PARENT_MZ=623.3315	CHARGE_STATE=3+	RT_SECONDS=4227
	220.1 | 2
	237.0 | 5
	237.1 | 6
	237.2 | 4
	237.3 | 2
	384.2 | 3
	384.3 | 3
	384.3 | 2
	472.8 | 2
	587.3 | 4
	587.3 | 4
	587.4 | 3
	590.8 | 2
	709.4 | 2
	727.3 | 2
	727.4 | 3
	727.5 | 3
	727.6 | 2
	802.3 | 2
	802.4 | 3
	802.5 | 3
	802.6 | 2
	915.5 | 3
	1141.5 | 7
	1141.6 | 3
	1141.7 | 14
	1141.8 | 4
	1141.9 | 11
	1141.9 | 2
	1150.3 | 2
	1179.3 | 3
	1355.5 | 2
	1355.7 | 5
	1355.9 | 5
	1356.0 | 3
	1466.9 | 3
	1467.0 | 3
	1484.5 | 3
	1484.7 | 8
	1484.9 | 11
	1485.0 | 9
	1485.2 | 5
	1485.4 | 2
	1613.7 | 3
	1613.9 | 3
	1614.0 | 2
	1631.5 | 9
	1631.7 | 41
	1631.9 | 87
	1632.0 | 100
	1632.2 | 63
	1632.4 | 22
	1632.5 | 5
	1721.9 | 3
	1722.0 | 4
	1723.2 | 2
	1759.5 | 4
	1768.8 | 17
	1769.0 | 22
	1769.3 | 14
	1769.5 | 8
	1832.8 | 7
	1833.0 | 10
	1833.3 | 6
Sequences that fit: {"VHFELTPELSKPEVDK": "very strong, 99%"}
Molecular formula: C85H134N20O27
Bonds covered: 9 of 15
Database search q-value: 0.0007
Observed mass: 1866.973 Da
Order taken from the database: L5-T6, P7-E8, S10-K11, P12-D15
Assigned peaks: 237.1: b2, 384.3: b3, 587.3: y5, 727.4: b6, 802.5: y7, 915.5: y8, 1141.7: y10, 1355.9: y12, 1466.9: y13-H2O, 1484.9: y13, 1613.9: y14-H2O, 1632.0: y14, 1722.0: b15, 1723.2: b15 M+1, 1769.0: y15

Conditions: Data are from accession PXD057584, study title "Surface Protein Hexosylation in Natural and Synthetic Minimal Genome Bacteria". The study's record names Mycoplasmoides genitalium G37 and Mycoplasma mycoides subsp. capri str. GM12. Stationary-phase cells grown in SP4 with maltose, PBS-washed, osmotically lysed, membranes pelleted at 36,000 x g; Rapigest, reduction/alkylation, trypsin/Lys-C digest, C18 cleanup; nanoLC C18 on Orbitrap Velos Pro, top-18 CID DDA. The sample: strain: JCVI-Syn3A; material: membrane-enriched cell fraction; genotype: synthetic minimal genome; medium: SP4 medium with 3 mg/mL maltose; time: stationary phase; extract: trypsin/Lys-C digest, C18 cleanup. The digest was prepared with trypsin. Acquired on LTQ Orbitrap Velos Pro. Fragment tolerance: 0.5 m/z.